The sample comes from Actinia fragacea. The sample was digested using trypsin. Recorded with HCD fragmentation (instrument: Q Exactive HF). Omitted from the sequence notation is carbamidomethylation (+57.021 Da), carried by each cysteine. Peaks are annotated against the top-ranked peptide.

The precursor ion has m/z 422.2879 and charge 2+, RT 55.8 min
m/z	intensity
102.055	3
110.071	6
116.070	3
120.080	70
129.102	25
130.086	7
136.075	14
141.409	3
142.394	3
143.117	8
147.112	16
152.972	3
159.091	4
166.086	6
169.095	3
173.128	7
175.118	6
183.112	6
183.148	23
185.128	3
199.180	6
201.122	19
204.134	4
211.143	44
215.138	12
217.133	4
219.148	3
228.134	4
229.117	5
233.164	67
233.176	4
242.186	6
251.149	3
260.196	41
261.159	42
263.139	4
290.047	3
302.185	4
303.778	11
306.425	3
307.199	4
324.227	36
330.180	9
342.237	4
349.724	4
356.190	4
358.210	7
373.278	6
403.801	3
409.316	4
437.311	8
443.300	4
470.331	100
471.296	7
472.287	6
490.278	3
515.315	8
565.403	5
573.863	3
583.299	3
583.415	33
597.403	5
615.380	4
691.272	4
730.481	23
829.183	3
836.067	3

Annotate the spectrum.
- 147.112: y1 +K
- 260.196: y2 +I
- 373.278: y3 +I
- 470.331: y4 +P
- 583.415: y5 +I
- 730.481: y6 +F
- 261.159: b2 +IF
- 471.296: b4 +IP
- 129.102: y1-H2O
- 130.086: y1-NH3
- 242.186: y2-H2O
- 233.164: a2
- 443.300: a4
- 183.148: internal-IP-CO
- 211.143: internal-IP
- 324.227: internal-IPI
- 358.210: internal-FIP
- 437.311: internal-IPII
- 120.080: Imm-F

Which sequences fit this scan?
IFIPIIK (near certain, 99%)

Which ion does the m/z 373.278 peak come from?
The ion y3 gives the peak at m/z 373.278; it corresponds to the last 3 residues (IIK), charge 1+.

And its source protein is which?
Adenosine deaminase (LOC116293184, A0A6P8HN78, Actinia tenebrosa), residues 104 to 110.

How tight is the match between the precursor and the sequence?
The m/z calculates to 422.2888, so the error is -2.0 ppm.

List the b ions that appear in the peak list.
b2 and b4.